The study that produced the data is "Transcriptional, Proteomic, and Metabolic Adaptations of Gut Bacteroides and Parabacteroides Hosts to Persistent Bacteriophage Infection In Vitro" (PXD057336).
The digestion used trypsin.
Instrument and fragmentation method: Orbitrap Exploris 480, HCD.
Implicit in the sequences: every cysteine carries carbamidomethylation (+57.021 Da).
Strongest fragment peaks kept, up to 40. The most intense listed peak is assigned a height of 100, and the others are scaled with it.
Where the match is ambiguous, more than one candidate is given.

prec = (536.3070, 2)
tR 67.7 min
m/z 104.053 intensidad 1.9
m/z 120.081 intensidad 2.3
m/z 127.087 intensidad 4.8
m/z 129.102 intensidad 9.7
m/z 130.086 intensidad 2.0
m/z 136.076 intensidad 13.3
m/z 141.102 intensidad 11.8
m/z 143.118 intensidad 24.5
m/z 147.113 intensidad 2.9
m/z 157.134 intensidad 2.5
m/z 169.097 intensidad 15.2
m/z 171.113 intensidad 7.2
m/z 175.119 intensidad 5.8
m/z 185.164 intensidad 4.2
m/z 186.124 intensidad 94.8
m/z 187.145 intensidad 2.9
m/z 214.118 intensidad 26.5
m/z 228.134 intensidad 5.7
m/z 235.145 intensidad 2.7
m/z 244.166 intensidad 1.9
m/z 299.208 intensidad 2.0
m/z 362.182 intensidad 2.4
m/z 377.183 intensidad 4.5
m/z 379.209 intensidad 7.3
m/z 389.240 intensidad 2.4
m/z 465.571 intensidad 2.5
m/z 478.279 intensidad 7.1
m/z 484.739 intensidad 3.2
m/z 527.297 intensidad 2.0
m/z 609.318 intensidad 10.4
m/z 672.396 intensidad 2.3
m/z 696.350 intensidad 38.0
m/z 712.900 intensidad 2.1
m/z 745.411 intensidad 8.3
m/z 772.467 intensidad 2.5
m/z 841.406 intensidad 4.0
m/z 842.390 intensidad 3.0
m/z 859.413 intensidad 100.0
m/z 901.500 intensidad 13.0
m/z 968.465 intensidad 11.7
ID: GLGVNELLEK (probable, 90%)
Modifications: none | Molecular formula: C47H82N12O16 | Cleavages seen: 5 of 9 | From protein: Translation initiation factor IF-2 (infB, A0A414LE35) | Protein positions: 684-693 | Measured neutral mass: 1070.599 Da
Identified fragments: [(129.10, "y1-H2O"), (130.09, "y1-NH3"), (143.12, "a2"), (147.11, "y1"), (171.11, "b2"), (228.13, "b3"), (389.24, "y3"), (527.30, "p-H2O++"), (745.41, "y6"), (901.50, "y8")]
Looks chimeric with: NVYSMVGFR, 2+, precursor 536.77. Ions: y1 175.12, b2 214.12, b3 377.18, y3 379.21, y4 478.28, y5 609.32, y6 696.35, y7 859.41